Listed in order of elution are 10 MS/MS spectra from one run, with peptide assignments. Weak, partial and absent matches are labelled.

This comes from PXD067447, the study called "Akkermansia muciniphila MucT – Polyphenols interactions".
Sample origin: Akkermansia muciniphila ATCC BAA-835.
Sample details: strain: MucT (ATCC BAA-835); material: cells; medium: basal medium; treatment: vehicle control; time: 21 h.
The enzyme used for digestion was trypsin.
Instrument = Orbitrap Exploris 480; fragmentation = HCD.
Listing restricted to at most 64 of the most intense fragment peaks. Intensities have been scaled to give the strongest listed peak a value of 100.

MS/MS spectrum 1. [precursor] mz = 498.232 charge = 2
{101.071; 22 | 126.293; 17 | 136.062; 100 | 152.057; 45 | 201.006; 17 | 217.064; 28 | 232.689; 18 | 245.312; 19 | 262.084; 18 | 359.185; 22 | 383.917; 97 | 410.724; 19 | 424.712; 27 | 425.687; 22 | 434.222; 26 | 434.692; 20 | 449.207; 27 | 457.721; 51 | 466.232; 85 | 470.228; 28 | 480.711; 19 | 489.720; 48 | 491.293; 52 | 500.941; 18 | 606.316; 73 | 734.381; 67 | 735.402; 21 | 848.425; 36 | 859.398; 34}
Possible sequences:
  M[Oxidation]NQDSTRK - likely
Observed mass: 994.449 Da
Peak identities:
y4+ 491.293
y5+ 606.316
y6+ 734.381
y7+ 848.425
y7++ 424.712
b2+ 262.084
y6-NH3++ 359.185
p-CH4SO++ 466.232
p-NH3++ 489.720
Q immonium 101.071

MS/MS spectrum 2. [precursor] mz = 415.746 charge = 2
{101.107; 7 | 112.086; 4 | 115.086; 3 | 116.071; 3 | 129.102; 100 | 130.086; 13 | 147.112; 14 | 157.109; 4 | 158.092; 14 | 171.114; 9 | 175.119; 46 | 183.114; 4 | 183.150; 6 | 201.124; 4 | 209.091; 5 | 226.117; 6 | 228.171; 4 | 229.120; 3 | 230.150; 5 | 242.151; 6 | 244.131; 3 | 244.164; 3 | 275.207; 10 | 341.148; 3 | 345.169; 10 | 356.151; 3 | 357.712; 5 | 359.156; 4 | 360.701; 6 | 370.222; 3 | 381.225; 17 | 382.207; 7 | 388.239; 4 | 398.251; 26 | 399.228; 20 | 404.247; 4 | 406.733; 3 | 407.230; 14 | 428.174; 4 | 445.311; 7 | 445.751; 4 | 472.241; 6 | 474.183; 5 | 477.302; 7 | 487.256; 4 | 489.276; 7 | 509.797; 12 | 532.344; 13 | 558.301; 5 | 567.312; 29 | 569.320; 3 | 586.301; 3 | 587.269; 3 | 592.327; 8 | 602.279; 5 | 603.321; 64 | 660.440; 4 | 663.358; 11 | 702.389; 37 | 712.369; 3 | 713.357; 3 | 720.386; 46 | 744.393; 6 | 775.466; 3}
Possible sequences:
  KVNATAAR - likely
Observed mass: 829.477 Da
Peak identities:
y1+ 175.119
y5+ 489.276
y6+ 603.321
y7+ 702.389
b2+ 228.171
y1-H2O+ 157.109
y1-NH3+ 158.092
a1+ 101.107
p-NH3++ 407.230
internal ATA-H2O 226.117
internal ATA 244.131
R-NH3 immonium 112.086

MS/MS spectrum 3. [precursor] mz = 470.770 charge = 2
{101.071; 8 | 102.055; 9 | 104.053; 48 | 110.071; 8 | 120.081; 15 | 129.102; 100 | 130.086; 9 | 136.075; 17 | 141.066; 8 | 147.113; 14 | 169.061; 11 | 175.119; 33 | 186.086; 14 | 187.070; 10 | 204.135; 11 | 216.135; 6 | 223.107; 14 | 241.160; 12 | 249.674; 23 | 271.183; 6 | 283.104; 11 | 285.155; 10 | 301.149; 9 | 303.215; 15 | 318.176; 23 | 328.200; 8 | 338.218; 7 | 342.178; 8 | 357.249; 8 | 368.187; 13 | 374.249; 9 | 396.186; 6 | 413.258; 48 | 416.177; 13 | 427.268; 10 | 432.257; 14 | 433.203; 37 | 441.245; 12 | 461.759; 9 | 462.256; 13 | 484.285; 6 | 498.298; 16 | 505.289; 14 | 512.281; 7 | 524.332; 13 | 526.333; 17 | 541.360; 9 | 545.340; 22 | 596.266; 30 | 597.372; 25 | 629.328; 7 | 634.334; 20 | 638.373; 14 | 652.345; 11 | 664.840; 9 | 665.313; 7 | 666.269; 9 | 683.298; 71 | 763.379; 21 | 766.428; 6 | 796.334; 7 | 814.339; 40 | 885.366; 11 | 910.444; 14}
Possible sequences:
  DAVNPLRR - likely
Observed mass: 939.525 Da
Peak identities:
y1+ 175.119
y4+ 541.360
y4++ 271.183
y5++ 328.200
y7++ 413.258
b2+ 187.070
b7+ 766.428
y4-NH3+ 524.332
y5-NH3+ 638.373
b2-H2O+ 169.061
p-H2O++ 461.759
p-NH3++ 462.256
Apparently also in the isolation window: IKGQVAMSYDNGK [z=3] - y1+ 147.113, y2+ 204.135, y3+ 318.176, b4+ 427.268, y4+ 433.203, b5+ 526.333, y5+ 596.266, b6+ 597.372, y6+ 683.298, y7+ 814.339

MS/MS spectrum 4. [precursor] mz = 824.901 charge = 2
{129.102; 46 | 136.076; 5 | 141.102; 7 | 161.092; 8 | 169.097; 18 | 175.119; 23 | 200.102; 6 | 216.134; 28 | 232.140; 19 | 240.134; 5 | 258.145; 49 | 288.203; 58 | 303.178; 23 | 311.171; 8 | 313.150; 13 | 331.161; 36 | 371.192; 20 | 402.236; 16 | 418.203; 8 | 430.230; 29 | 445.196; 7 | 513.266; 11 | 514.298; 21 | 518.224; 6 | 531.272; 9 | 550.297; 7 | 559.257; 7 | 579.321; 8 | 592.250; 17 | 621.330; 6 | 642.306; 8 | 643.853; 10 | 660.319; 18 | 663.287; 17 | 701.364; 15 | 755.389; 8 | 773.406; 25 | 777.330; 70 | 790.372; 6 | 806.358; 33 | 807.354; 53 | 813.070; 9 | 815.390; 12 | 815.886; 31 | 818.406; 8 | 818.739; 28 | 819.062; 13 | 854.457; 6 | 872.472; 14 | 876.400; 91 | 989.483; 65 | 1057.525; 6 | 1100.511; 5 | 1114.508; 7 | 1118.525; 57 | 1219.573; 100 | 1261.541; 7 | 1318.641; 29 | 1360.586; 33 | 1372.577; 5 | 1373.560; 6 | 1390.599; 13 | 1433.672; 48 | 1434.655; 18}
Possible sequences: unknown
Observed mass: 1647.787 Da

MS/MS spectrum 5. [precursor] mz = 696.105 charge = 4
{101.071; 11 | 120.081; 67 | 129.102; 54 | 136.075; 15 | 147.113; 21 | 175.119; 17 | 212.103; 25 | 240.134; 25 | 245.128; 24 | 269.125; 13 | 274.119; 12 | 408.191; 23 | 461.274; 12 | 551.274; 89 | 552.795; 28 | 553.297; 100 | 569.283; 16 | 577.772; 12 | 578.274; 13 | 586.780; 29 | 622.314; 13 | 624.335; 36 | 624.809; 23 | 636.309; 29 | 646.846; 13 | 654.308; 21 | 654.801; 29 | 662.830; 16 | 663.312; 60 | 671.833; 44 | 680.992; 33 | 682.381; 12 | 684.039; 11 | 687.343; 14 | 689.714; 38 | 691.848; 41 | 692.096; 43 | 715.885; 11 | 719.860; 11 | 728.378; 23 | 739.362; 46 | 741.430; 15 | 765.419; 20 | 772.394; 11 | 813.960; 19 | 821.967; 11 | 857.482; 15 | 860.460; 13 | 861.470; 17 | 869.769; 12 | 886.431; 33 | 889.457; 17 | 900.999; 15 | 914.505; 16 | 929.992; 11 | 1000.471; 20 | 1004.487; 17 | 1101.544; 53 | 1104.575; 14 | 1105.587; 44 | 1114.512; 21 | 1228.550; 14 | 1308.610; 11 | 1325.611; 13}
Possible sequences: unknown
Observed mass: 2780.391 Da

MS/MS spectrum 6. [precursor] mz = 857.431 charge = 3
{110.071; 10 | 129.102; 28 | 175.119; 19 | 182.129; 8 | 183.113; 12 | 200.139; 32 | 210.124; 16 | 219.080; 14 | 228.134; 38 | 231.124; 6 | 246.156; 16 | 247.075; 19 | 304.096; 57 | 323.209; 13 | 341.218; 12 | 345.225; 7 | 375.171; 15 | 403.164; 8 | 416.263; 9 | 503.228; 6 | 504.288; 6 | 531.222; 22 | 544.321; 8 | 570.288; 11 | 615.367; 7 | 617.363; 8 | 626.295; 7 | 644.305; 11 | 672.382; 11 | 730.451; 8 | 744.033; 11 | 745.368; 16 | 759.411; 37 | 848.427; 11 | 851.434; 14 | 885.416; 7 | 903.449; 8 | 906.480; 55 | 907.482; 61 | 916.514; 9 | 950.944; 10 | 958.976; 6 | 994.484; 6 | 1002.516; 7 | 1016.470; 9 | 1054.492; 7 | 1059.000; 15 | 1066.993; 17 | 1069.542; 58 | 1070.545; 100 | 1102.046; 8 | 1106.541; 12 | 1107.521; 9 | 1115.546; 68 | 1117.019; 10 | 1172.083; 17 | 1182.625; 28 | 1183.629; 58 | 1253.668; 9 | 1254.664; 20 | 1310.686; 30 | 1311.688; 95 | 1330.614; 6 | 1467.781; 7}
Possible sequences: no peptide assigned
Observed mass: 2569.271 Da
Some peaks fit a peptide that may have been co-isolated: DMGVGALYFSQQAVAR [z=2] - y1+ 175.119, y2+ 246.156, b2+ 247.075, b3+ 304.096, y3+ 345.225, b4+ 403.164, y4+ 416.263, b6+ 531.222, y5+ 544.321, b7+ 644.305, y6+ 672.382, y7+ 759.411, y8+ 906.480, y9+ 1069.542, y10+ 1182.625, y11+ 1253.668, y12+ 1310.686

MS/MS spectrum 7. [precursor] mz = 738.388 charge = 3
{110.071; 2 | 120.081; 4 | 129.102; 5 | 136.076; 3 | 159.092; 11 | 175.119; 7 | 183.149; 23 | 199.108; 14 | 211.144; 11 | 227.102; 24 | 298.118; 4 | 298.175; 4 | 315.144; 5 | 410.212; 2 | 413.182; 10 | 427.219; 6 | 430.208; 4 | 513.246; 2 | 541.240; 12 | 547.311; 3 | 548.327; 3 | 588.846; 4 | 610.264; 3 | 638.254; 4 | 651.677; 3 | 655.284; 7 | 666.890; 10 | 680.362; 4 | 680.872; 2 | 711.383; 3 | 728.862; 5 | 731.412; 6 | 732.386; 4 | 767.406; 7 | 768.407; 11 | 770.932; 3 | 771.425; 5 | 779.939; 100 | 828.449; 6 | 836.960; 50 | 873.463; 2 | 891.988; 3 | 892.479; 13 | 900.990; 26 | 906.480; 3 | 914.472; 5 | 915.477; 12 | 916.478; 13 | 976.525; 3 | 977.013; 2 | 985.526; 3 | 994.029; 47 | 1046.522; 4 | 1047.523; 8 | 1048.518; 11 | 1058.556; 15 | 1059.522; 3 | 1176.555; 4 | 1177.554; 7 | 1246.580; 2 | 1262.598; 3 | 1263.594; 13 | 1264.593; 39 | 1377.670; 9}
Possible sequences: unassigned
Observed mass: 2212.142 Da

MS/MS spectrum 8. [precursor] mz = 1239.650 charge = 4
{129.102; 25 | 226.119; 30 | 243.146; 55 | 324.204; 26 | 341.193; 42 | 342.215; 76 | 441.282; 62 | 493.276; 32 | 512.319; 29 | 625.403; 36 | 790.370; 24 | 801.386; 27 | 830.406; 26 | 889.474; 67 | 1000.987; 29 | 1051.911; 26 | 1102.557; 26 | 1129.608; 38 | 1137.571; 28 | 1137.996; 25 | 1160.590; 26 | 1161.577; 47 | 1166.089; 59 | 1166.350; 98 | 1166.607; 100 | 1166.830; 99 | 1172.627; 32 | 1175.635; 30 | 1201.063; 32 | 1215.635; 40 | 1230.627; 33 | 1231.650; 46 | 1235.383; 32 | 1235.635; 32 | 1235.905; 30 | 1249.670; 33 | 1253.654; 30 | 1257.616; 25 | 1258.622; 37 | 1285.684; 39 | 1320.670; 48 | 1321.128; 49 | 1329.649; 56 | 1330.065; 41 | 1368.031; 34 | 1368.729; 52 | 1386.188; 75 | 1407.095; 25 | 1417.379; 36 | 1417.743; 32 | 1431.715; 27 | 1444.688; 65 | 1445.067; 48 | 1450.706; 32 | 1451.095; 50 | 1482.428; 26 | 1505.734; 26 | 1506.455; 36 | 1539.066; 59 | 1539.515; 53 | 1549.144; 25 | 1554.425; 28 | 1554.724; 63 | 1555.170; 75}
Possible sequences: no confident match
Observed mass: 4954.571 Da

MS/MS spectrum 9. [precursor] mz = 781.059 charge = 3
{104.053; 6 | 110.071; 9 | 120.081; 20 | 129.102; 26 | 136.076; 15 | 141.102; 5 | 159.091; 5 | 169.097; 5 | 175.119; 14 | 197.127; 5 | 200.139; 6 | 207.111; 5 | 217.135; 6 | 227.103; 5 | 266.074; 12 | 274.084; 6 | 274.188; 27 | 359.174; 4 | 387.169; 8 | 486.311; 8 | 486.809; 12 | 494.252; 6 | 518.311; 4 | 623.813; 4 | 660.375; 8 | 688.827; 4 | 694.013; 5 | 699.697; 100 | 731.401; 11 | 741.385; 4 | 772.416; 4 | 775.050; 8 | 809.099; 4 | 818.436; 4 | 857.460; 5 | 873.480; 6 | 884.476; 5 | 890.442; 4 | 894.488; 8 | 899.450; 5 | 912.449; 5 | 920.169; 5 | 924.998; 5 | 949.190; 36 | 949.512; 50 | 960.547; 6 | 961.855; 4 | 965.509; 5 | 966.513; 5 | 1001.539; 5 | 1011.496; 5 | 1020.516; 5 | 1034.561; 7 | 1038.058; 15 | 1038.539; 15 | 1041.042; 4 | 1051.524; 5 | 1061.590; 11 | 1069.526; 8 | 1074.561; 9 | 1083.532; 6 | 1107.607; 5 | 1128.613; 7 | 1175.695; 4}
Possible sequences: no reliable match
Observed mass: 2340.155 Da

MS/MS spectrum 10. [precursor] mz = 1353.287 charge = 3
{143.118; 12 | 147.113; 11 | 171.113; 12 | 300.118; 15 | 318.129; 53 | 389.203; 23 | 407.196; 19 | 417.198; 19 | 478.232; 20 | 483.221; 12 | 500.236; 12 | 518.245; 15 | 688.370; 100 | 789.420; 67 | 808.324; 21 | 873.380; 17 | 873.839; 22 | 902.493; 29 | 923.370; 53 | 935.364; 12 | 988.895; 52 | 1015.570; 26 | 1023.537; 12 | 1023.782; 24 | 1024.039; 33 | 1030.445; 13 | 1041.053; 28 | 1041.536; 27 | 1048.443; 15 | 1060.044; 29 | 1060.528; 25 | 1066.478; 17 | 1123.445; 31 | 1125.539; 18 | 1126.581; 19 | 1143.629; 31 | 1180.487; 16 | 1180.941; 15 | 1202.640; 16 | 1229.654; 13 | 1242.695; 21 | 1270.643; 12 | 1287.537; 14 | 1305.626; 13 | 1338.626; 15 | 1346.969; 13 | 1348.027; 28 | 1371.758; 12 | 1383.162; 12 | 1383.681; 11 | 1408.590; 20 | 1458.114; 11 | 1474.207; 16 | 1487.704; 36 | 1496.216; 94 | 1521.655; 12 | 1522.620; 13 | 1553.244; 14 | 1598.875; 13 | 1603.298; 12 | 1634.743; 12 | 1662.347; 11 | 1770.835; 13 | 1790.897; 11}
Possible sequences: unidentified
Observed mass: 4056.839 Da